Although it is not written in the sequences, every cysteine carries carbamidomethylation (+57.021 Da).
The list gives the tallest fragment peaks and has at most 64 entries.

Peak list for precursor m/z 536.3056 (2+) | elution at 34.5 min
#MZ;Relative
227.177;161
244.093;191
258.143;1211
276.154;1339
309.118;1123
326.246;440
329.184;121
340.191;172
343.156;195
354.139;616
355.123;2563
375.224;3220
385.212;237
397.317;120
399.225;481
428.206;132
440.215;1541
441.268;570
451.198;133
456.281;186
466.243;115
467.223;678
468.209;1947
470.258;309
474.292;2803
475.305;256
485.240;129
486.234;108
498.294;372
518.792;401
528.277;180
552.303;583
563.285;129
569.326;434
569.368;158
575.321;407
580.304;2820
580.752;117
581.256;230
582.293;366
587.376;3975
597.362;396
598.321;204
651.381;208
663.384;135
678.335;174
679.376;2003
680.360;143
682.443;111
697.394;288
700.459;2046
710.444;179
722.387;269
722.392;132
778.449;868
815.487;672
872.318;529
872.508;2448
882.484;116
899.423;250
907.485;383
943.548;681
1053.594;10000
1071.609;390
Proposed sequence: QAGDLLVVEK (0.99)
PTMs: none
Formula: C47H82N12O16
Error: -0.5 ppm
Intensity explained: 63%
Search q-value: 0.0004
Protein: Large ribosomal subunit protein bL21 (rplU, Q9ABB2)
Organism: Caulobacter vibrioides
Neutral mass: 1070.597 Da
Order not fixed by the main ion series: E9-K10
Annotation:
227.18: internal LL
244.09: internal AGD
258.14: y2-H2O
276.15: y2
326.25: internal LLV
354.14: b4-H2O
355.12: b4-NH3
375.22: y3
399.23: internal GDLL
441.27: internal DLLV
456.28: y4-H2O
467.22: b5-H2O
468.21: b5-NH3
474.29: y4
485.24: b5
569.37: y5-H2O
580.30: b6-H2O
587.38: y5
598.32: b6
679.38: b7-H2O
680.36: b7-NH3
682.44: y6-H2O
697.39: b7
700.46: y6
778.45: b8-H2O
815.49: y7
872.51: y8
907.49: b9-H2O
943.55: y9
1071.61: p

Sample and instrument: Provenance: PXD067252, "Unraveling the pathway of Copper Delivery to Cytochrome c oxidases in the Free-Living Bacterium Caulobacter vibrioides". The sample under study is from Caulobacter vibrioides NA1000. Proteolysis: trypsin. The measurements were made on timsTOF Pro.